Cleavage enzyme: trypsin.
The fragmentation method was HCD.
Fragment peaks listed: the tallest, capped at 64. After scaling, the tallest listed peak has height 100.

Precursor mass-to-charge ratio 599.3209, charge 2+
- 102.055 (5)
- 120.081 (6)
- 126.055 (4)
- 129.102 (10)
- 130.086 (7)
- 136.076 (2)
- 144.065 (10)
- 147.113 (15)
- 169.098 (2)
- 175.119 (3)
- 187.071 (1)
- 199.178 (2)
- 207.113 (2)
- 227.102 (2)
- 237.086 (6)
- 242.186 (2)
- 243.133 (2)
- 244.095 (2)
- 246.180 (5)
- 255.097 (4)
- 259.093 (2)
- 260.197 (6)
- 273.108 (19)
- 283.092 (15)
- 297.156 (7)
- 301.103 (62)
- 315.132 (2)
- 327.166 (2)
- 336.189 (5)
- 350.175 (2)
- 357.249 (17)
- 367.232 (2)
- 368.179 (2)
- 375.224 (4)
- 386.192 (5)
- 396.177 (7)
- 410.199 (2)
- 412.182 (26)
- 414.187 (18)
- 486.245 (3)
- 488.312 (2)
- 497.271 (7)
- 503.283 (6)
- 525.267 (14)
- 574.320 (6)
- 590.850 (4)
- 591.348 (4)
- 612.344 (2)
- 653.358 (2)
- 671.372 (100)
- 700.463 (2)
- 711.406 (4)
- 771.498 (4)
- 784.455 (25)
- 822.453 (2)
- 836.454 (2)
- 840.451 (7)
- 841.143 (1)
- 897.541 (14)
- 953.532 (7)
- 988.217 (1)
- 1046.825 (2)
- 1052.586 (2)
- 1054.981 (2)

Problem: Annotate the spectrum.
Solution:
102.055 → immonium E
129.102 → y1-H2O
130.086 → y1-NH3
144.065 → a1
147.113 → y1
169.098 → PA internal
242.186 → y2-H2O
243.133 → EL internal
244.095 → QD internal
260.197 → y2
273.108 → a2
283.092 → b2-H2O
297.156 → PAQ internal
301.103 → b2
315.132 → AQD internal
336.189 → y6 2+
375.224 → y3
386.192 → a3
396.177 → b3-H2O
412.182 → PAQD internal
414.187 → b3
503.283 → y4
525.267 → PAQDI internal
574.320 → y5
653.358 → y6-H2O
671.372 → y6
784.455 → y7
897.541 → y8

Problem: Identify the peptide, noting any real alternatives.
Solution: (+42.01)-EELLPAQDIK
Chance of being right: 99%
Other candidates: none close